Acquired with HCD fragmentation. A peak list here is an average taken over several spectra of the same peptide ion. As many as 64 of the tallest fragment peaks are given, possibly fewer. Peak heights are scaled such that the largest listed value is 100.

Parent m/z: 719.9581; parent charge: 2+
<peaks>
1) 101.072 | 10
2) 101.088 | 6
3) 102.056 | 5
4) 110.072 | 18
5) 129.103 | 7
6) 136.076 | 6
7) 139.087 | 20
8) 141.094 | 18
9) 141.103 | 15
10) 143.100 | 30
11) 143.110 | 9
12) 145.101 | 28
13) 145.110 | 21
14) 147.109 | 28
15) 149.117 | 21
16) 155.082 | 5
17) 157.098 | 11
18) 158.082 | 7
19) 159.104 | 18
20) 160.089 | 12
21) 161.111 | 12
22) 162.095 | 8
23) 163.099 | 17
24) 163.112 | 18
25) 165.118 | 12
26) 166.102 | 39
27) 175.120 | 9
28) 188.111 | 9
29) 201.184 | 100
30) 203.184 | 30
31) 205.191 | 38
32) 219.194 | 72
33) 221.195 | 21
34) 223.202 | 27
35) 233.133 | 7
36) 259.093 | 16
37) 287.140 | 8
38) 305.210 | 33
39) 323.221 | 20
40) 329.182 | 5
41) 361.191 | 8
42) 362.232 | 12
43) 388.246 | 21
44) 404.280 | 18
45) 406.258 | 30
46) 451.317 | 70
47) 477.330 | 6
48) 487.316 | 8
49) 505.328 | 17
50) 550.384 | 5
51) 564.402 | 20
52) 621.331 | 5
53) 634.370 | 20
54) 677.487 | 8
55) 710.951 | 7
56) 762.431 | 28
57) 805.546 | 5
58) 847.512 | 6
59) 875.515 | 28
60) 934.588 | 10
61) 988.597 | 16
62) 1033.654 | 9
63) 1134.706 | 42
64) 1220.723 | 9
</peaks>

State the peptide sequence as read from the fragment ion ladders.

A precursor at m/z 719.9581 with charge 2+ means a neutral mass of 1437.902 Da.

y series, read from the C-terminus, beginning at water plus a proton (19.018):
y1 451.317: +432.299 = K(+304.21)
y2 564.402: +113.085 = L/I
y3 677.487: +113.085 = L/I
y4 805.546: +128.059 = Q
y5 934.588: +129.042 = E
y6 1033.654: +99.066 = V
Subtracting the last y ion from MH+: 405.25 = T with the terminal +304.21

b series, reading in from the N-terminus, initial value a proton (1.007):
b1 406.258: +405.251 = T with the terminal +304.21
b2 505.328: +99.070 = V
b3 634.370: +129.042 = E
b4 762.431: +128.061 = Q
b5 875.515: +113.084 = L/I
b6 988.597: +113.082 = L/I
What is left from the last b ion to MH+ less water: 432.30 = K(+304.21)

This spectrum was matched to [iTRAQ8plex]-TVEQLLK[iTRAQ8plex], which has a computed mass of 1437.902 Da. Telling L from I takes more than these masses.

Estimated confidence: very strong, 99%
Fragment annotation: immonium Q at 101.072, immonium E at 102.056, whole tag at 305.210, b1 at 406.258, y1 at 451.317, a2 at 477.330, b2-H2O at 487.316, b2 at 505.328, y2 at 564.402, b3 at 634.370, y3 at 677.487, parent-H2O 2+ at 710.951, b4 at 762.431, y4 at 805.546, a5 at 847.512, b5 at 875.515, y5 at 934.588, b6 at 988.597, y6 at 1033.654